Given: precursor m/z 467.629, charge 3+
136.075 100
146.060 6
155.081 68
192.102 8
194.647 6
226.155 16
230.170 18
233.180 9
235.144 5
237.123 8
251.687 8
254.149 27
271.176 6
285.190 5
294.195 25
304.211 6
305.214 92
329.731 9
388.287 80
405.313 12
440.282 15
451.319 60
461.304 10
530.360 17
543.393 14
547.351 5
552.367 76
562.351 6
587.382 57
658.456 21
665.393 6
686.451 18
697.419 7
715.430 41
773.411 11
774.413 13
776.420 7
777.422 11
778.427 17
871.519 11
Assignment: K[+304.2071]PGVYTK[+304.2071]
Conf.: likely, 80%
Competing matches: other, unlikely, 20%
Precursor neutral mass: 1399.865 Da
Labelled peaks:
mz,ion
136.075,imm(Y)
155.081,internal PG
254.149,internal PGV
285.190,b3-H2O^2
294.195,b3^2
305.214,whole tag
405.313,a1
451.319,y1
530.360,b2
552.367,y2
587.382,b3
658.456,a4
686.451,b4
697.419,y3-H2O
715.430,y3
871.519,y5

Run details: This one is from Homo sapiens. Proteolytic enzyme: trypsin. Instrument = Orbitrap Exploris 480; fragmentation = HCD.